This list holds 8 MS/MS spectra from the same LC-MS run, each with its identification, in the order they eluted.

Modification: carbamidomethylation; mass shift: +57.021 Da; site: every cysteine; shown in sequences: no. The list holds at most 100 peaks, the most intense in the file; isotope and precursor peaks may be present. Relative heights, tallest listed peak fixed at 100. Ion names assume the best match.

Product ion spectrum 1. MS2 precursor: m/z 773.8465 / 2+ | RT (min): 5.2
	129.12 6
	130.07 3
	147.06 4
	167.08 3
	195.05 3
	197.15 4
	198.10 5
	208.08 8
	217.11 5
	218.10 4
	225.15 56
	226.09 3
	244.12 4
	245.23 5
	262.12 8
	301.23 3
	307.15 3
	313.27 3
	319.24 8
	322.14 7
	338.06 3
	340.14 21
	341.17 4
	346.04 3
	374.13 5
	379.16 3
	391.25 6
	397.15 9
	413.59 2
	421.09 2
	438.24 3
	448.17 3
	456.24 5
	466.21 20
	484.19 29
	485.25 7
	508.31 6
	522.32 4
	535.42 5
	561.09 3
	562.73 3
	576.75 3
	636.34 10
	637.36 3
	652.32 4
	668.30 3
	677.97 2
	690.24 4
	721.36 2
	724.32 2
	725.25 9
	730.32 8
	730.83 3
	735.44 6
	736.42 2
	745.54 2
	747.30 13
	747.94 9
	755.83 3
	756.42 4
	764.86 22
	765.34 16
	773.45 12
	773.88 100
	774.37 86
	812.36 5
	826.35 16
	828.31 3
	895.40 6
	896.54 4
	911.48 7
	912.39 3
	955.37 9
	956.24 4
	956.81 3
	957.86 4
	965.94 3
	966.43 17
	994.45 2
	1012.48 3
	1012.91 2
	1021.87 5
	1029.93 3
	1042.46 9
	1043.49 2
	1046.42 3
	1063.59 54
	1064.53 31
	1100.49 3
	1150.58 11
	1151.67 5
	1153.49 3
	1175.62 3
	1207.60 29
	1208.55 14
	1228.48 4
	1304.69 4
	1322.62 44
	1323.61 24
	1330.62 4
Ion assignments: y1 +K (147.06); y3 +TA (319.24); y5 +SE (535.42); y6 +T (636.34); y7 +V (735.44); y8 +C (895.40); y9 +A (966.43); y10 +P (1063.59); y11 +S (1150.58); y12 +G (1207.60); y13 +D (1322.62); y14^2 +H (730.32); b2 +SH (225.15); b3 +D (340.14); b4 +G (397.15); b5 +S (484.19); b7 +PA (652.32); b8 +C (812.36); b9 +V (911.48); b10 +T (1012.48); b12 +SE (1228.48); y1-H2O (129.12); y3-H2O (301.23); y10-NH3 (1046.42); y13-H2O (1304.69); b2-NH3 (208.08); b3-H2O (322.14); b4-H2O (379.16); b5-H2O (466.21); b10-H2O (994.45); a2 (197.15); a5 (456.24); precursor-H2O^2 (764.86); b5 iso1 (485.25); y6 iso1 (637.36); y7 iso1 (736.42); y8 iso1 (896.54); b9 iso1 (912.39); y10 iso1 (1064.53); y11 iso1 (1151.67); y12 iso1 (1208.55); y13 iso1 (1323.61)
ID: SHDGSPACVTSETAK
Match probability: 99%
Modifications: only the fixed ones
Order taken from the database: S11-E12, T13-A14

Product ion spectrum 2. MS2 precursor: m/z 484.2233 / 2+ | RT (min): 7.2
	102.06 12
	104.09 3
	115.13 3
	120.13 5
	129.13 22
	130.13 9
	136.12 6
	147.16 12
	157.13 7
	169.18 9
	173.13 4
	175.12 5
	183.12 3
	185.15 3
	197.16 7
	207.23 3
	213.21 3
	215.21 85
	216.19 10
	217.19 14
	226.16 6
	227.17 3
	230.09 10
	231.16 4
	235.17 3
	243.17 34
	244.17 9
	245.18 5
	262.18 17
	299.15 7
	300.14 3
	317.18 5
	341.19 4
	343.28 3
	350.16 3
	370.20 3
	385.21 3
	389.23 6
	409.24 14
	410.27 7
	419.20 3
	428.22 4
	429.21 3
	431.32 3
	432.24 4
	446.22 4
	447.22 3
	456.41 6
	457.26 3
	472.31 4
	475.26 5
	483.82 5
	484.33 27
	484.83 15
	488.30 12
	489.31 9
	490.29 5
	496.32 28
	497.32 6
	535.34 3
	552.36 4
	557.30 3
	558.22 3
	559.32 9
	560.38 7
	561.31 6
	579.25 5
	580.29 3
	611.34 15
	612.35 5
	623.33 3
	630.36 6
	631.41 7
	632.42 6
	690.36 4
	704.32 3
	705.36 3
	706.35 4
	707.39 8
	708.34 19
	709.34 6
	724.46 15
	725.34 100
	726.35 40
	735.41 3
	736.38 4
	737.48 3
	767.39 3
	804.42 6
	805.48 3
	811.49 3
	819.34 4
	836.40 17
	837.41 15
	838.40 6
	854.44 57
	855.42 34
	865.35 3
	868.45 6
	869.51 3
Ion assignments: y1 +K (147.16); y2 +D (262.18); y3 +F (409.24); y4 +S (496.32); y5 +D (611.34); y6 +N (725.34); y7 +E (854.44); b2 +LE (243.17); b4 +ND (472.31); b5 +S (559.32); b6 +F (706.35); y1-H2O (129.13); y6-H2O (707.39); y6-NH3 (708.34); y7-H2O (836.40); b7-NH3 (804.42); a2 (215.21); imm. F (120.13); y4 iso1 (497.32); y5 iso1 (612.35); y6-NH3 iso1 (709.34); y6 iso1 (726.35); b7-NH3 iso1 (805.48); y7 iso1 (855.42)
ID: LENDSFDK
Match probability: 99%
Modifications: none
Order taken from the database: none

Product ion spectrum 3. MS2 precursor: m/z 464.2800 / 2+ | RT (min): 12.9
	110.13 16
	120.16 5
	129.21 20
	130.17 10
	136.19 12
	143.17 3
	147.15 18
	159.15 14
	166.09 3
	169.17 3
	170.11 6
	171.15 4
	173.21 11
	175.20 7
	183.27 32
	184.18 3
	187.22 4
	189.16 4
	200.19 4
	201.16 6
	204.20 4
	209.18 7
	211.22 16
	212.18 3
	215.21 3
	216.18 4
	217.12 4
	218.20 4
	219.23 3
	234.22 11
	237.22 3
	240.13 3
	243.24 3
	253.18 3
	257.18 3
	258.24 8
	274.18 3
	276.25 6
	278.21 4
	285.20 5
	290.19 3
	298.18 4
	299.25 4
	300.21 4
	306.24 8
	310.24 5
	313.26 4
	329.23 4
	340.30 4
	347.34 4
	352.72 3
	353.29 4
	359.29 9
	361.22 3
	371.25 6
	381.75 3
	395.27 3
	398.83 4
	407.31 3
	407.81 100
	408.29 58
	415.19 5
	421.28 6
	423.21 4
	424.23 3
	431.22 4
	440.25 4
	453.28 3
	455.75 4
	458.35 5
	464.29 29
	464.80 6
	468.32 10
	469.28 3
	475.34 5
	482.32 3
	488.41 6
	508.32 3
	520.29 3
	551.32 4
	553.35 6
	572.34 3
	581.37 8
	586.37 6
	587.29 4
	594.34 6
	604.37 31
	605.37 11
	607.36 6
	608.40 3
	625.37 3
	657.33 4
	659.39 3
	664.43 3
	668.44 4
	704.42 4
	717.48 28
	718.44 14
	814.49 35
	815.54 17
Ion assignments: y1 +K (147.15); y2 +S (234.22); y3 +I (347.34); y4 +Q (475.34); y5 +E (604.37); y6 +I (717.48); y6^2 (359.29); y7 +P (814.49); y7^2 (407.81); b2 +IP (211.22); b4 +IE (453.28); b5 +Q (581.37); y1-H2O (129.21); y2-H2O (216.18); y2-NH3 (217.12); y3-H2O (329.23); y5-H2O (586.37); b3-H2O (306.24); a2 (183.27); y5 iso1 (605.37); y6 iso1 (718.44); y7 iso1 (815.54)
ID: IPIEQISK
Match probability: 99%
Modifications: none
Order taken from the database: none

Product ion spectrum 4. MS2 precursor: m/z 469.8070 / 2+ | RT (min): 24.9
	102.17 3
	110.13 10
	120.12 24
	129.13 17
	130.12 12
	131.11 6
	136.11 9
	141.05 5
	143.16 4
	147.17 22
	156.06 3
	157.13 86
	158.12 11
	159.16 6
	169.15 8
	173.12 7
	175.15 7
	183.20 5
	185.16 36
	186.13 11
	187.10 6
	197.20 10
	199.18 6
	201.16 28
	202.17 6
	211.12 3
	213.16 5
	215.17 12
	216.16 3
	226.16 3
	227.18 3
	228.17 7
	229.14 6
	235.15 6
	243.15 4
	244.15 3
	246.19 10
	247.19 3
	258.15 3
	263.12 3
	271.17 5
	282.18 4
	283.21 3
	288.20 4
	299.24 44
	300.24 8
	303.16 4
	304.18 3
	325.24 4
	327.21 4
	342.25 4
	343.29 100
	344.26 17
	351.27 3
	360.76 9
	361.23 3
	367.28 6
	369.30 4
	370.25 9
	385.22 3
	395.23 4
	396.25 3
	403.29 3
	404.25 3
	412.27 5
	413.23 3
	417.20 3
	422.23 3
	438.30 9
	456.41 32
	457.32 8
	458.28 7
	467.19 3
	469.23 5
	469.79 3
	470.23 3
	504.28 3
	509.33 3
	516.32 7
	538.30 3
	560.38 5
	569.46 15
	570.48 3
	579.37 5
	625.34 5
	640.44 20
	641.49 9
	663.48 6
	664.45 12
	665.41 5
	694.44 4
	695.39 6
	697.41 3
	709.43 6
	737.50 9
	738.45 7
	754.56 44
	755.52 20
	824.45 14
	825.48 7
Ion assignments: y1 +K (147.17); y2 +V (246.19); y3 +P (343.29); y4 +I (456.41); y5 +I (569.46); y6 +A (640.44); y7 +N (754.56); b2 +AL (185.16); b3 +N (299.24); b4 +A (370.25); y1-H2O (129.13); y3-H2O (325.24); y7-NH3 (737.50); b3-NH3 (282.18); b6-NH3 (579.37); a2 (157.13); y4 iso1 (457.32); y5 iso1 (570.48); y6 iso1 (641.49); y7 iso1 (755.52)
ID: ALNAIIPVK
Match probability: 99%
Modifications: none
Order taken from the database: A1-L2

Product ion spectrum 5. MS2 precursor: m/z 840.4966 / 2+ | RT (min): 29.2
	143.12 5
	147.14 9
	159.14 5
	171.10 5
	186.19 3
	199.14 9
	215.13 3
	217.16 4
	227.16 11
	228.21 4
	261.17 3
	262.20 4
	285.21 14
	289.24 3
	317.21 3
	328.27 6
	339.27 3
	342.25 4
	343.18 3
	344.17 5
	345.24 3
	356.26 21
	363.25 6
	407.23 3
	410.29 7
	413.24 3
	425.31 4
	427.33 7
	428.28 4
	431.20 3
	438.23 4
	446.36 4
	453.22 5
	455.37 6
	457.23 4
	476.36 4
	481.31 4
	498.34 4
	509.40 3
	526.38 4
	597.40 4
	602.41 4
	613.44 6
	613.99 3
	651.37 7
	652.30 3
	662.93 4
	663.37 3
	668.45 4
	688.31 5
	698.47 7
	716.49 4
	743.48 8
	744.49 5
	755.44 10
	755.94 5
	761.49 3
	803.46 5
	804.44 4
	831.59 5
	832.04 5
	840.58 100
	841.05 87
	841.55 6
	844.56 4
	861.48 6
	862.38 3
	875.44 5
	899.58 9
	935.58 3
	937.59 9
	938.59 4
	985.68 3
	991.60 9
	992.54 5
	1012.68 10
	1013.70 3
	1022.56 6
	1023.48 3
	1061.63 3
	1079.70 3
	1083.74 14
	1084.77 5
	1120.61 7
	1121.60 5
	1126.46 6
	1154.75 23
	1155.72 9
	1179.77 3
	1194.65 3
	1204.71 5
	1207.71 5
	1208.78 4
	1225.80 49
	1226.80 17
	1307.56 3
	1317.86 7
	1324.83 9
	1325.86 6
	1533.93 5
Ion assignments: y1 +K (147.14); y2 +D (262.20); y3 +T (363.25); y4 +I (476.36); y7 +PGI (743.48); y8 +R (899.58); y9 +I (1012.68); y10 +A (1083.74); y11 +A (1154.75); y12 +A (1225.80); y12^2 (613.44); y13 +V (1324.83); y13^2 (662.93); y14^2 +A (698.47); y15^2 +N (755.44); b2 +GI (171.10); b3 +N (285.21); b4 +A (356.26); b5 +V (455.37); b6 +A (526.38); b7 +A (597.40); b8 +A (668.45); b10 +IR (937.59); b13 +PGI (1204.71); b14 +I (1317.86); b16 +TD (1533.93); b4-NH3 (339.27); b5-NH3 (438.23); b6-NH3 (509.40); b8-NH3 (651.37); a2 (143.12); a4 (328.27); a5 (427.33); a6 (498.34); precursor-H2O^2 (831.59); b8-NH3 iso1 (652.30); y7 iso1 (744.49); b10 iso1 (938.59); y9 iso1 (1013.70); y10 iso1 (1084.77); y11 iso1 (1155.72); y12 iso1 (1226.80); y13 iso1 (1325.86)
ID: GINAVAAAIRPGIITDK
Match probability: 99%
Modifications: none
Order taken from the database: G1-I2, P11-I13

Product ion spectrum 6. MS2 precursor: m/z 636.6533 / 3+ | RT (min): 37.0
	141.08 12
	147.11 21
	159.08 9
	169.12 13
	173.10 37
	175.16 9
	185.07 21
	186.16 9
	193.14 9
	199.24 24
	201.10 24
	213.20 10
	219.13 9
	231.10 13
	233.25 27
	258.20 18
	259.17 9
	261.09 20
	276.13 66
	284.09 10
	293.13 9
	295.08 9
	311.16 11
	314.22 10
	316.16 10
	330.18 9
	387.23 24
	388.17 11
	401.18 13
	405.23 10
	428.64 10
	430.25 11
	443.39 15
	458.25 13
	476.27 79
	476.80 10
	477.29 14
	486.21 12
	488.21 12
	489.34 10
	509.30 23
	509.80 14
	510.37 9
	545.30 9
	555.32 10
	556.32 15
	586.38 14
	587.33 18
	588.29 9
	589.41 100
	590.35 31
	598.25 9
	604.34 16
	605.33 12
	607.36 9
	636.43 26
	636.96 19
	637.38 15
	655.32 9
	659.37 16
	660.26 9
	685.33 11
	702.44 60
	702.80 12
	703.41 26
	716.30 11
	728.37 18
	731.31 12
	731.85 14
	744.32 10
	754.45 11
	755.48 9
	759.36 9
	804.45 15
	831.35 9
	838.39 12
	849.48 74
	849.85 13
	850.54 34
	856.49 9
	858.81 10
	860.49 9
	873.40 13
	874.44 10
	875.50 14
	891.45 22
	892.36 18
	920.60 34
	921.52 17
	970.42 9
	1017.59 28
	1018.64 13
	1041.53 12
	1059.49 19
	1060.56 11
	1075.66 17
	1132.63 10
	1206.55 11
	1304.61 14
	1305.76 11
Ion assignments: y1 +K (147.11); y3 +EE (405.23); y4 +A (476.27); y5 +I (589.41); y6 +I (702.44); y7 +F (849.48); y8 +A (920.60); y9 +P (1017.59); y9^2 (509.30); y10 +D (1132.63); y12 +GD (1304.61); b6 (604.34); b9 +GDD (891.45); b11 +PA (1059.49); b12 +F (1206.55); y4-H2O (458.25); b5-NH3 (488.21); b6-NH3 (587.33); b8-NH3 (759.36); b10-H2O (970.42); b11-H2O (1041.53); y2-H2O or b3-H2O (258.20); b3 or y2 (276.13); b4-NH3 or y3-H2O (387.23); b6-NH3 iso1 (588.29); y5 iso1 (590.35); y8 iso1 (921.52); y9 iso1 (1018.64); b11 iso1 (1060.56); y12 iso1 (1305.76)
ID: GAFQTVGDDPAFIIAEEK
Match probability: 99%
Modifications: none
Order taken from the database: G1-V6, G7-D8

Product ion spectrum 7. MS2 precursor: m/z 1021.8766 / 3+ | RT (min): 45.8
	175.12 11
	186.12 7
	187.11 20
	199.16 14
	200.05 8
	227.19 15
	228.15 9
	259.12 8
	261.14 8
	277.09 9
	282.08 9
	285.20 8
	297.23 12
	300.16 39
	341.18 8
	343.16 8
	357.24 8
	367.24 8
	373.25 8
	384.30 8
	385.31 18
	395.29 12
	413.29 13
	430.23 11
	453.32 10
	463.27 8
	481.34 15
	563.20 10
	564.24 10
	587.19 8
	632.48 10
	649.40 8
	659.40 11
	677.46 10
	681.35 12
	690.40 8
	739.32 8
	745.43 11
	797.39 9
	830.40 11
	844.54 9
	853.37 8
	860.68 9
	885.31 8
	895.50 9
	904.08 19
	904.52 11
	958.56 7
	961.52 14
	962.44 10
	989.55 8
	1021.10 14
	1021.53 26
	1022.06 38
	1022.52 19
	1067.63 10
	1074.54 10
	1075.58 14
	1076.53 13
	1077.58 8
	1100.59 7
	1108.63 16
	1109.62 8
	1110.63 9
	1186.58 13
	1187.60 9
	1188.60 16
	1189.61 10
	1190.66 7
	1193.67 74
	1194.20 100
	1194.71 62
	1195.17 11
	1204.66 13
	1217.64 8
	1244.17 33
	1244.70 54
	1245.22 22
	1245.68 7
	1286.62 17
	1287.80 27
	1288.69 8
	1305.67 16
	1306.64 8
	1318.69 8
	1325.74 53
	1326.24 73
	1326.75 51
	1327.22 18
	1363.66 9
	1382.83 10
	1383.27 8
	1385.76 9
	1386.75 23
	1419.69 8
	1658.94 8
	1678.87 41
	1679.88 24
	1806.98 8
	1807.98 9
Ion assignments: y1 +R (175.12); y5 (632.48); y6 +I (745.43); y8 +SE (961.52); y8^2 (481.34); y10 +QD (1204.66); y11 +T (1305.67); y14 +PYL (1678.87); y15 +K (1806.98); y15^2 (904.08); y21^2 (1193.67); y22^2 +T (1244.17); y23^2 +Y (1325.74); b2 +EG (187.11); b3 +L (300.16); b4 +I (413.29); b6 +YT (677.46); y10-H2O (1186.58); y19-H2O^2 (1100.59); b3-H2O (282.08); b4-H2O (395.29); b6-H2O (659.40); a4 (385.31); a6 (649.40); y3-H2O or y6^2 (373.25); y8 iso1 (962.44); y10-H2O iso1 (1187.60); y11 iso1 (1306.64); y14 iso1 (1679.88); y15 iso1 (1807.98)
ID: EGLIYTPAQLAVKPYLTQDSEIQITDR as its M+1 isotope
Match probability: 90%
Modifications: none
Order taken from the database: E1-G2, P7-V12, P14-L16, Q18-D19, S20-E21, Q23-D26

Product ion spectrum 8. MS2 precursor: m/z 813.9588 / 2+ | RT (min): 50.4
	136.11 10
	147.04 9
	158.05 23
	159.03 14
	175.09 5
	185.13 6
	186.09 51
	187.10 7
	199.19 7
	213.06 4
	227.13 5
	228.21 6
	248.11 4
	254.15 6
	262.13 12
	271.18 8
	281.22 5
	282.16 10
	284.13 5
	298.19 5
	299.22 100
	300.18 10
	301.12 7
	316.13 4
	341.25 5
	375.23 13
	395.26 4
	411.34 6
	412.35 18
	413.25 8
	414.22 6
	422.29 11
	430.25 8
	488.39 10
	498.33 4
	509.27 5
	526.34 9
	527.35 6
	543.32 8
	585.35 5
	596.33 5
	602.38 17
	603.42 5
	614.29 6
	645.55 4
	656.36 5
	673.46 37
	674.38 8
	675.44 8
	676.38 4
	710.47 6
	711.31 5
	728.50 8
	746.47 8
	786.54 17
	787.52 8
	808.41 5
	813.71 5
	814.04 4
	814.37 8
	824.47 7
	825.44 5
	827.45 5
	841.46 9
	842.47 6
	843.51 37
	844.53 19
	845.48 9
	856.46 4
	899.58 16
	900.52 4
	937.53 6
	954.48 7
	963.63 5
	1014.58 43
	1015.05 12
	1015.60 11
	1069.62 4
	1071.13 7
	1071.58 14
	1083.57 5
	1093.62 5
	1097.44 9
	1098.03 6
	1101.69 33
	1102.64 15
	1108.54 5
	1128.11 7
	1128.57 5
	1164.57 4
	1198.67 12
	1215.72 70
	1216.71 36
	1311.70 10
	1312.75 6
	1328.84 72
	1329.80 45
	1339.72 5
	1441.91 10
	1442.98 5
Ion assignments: y1 +K (147.04); y2 +D (262.13); y3 +L (375.23); y4 +I (488.39); y5 +N (602.38); y6 +A (673.46); y7 +I (786.54); y8 +L (899.58); y9 +D (1014.58); y10 +S (1101.69); y11 +N (1215.72); y12 +L (1328.84); y13 +I (1441.91); b2 +NA (186.09); b3 +I (299.22); b4 +L (412.35); b5 +N (526.34); b7 +SD (728.50); b8 +L (841.46); b9 +I (954.48); y10-H2O (1083.57); y11-NH3 (1198.67); y12-NH3 (1311.70); b3-H2O (281.22); b3-NH3 (282.16); b4-NH3 (395.26); b5-NH3 (509.27); b6-NH3 (596.33); b7-H2O (710.47); b8-NH3 (824.47); b9-NH3 (937.53); a2 (158.05); a3 (271.18); a5 (498.33); y5 iso1 (603.42); y6 iso1 (674.38); y7 iso1 (787.52); b8 iso1 (842.47); y8 iso1 (900.52); y10 iso1 (1102.64); y11 iso1 (1216.71); y12-NH3 iso1 (1312.75); y12 iso1 (1329.80); y13 iso1 (1442.98)
ID: NAILNSDLIANILDK
Match probability: 99%
Modifications: none
Order taken from the database: N1-A2

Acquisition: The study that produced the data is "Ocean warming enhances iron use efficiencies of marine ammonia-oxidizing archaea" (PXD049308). Species: Nitrosopumilus maritimus SCM1. Experimental condition: strain: SCM1; material: whole cells; medium: trace metal clean medium with 1 mM ammonia. The protease used was trypsin. What were the spectra measured on? Orbitrap Fusion. Low-resolution MS/MS; allow 0.5 m/z on fragment masses.